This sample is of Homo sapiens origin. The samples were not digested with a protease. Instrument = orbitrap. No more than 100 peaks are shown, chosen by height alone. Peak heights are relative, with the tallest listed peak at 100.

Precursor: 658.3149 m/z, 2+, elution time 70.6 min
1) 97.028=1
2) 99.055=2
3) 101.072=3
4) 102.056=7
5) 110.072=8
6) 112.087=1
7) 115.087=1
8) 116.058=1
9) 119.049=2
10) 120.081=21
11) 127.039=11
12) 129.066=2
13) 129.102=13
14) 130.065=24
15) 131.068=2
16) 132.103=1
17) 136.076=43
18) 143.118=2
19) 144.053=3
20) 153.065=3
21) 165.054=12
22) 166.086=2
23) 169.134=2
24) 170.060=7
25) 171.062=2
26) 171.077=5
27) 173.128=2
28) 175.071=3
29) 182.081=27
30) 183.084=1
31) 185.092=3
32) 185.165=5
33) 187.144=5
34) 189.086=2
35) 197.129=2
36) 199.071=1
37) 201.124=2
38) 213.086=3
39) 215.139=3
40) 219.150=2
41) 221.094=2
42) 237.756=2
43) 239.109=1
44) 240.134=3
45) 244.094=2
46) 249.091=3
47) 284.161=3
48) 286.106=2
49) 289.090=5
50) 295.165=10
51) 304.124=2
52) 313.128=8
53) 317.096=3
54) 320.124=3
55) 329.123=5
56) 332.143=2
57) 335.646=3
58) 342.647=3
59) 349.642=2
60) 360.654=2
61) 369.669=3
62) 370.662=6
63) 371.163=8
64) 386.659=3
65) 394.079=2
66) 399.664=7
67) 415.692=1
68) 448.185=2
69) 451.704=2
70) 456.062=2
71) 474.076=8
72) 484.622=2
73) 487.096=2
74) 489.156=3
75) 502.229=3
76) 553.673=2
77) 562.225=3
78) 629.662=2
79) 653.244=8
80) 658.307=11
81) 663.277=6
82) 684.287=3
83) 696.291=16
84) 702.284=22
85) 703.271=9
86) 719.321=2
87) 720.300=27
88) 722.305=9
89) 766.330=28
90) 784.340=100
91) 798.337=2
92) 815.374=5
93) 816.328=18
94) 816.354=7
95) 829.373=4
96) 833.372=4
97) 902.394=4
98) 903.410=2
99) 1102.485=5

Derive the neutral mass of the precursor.
A neutral mass of 1314.615 Da follows from (m/z − 1.00728) × 2.

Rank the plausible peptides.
{"M(+15.99)TAQNTGISTLY": "99%"}

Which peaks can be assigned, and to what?
101.072,immonium Q
136.076,immonium Y
182.081,y(1)
183.084,y(1) iso1
185.092,b(2)-CH4SO
221.094,a(2)
249.091,b(2)
295.165,y(2)
320.124,b(3)
448.185,b(4)
562.225,b(5)
663.277,b(6)
702.284,b(7)-H2O
703.271,b(7)-NH3
720.300,b(7)
815.374,b(8)-H2O
816.354,b(8)-NH3
833.372,b(8)
902.394,b(9)-H2O

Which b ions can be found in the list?
b2, b3, b4, b5, b6, b7 and b8.

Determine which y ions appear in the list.
y1 and y2.

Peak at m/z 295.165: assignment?
The peak at m/z 295.165 comes from y(2), that is, the last 2 residues (LY), charge 1+.